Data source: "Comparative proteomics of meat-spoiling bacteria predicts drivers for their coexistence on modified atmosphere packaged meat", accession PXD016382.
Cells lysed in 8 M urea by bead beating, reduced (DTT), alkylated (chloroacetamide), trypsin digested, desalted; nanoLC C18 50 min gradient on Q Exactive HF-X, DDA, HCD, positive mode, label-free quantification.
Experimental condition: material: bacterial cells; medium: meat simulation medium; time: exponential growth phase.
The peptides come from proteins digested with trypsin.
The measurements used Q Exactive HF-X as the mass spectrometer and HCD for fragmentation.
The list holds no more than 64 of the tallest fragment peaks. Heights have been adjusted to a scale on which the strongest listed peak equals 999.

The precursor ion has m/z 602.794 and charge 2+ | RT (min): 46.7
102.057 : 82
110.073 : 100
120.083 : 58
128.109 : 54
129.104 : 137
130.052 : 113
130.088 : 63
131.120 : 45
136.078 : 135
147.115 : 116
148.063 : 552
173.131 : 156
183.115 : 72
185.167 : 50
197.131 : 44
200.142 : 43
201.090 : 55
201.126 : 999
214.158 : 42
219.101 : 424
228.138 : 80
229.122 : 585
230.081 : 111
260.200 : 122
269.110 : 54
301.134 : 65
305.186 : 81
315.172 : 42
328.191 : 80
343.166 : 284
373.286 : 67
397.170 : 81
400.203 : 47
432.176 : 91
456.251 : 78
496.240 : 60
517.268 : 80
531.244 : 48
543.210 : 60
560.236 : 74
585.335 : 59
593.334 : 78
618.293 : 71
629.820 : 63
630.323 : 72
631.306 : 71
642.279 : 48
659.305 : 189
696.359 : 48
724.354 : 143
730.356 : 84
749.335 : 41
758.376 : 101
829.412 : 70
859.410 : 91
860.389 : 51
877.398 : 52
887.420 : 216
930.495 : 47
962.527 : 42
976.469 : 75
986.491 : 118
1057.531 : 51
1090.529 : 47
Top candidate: DLVQMHYVAE
Estimated confidence: firm, 99%
Modifications: none
Chemical formula: C53H81N13O17S
Matched intensity: 63%
Backbone bonds with an ion: 8 of 9
Observed mass: 1203.573 Da
Order not shown by the fragments: D1-L2
Identified fragments: a2 at 201.126; b2 at 229.122; y1 at 148.063; y2 at 219.101; b7 at 887.420; b6 at 724.354; imm. Y at 136.078; b8 at 986.491; y1-H2O at 130.052; imm. H at 110.073; internal MHY at 432.176; imm. E at 102.057; internal QMH at 397.170; internal VQ at 228.138; b3 at 328.191; b4 at 456.251; y8 at 976.469; internal QMHY at 560.236; y5 at 618.293; internal HY at 301.134; internal VQMH at 496.240; y2-H2O at 201.090; internal MH at 269.110; y7 at 877.398; b9 at 1057.531; a6 at 696.359; internal MHYV at 531.244; internal HYV at 400.203; internal VQ-CO at 200.142; y6 at 749.335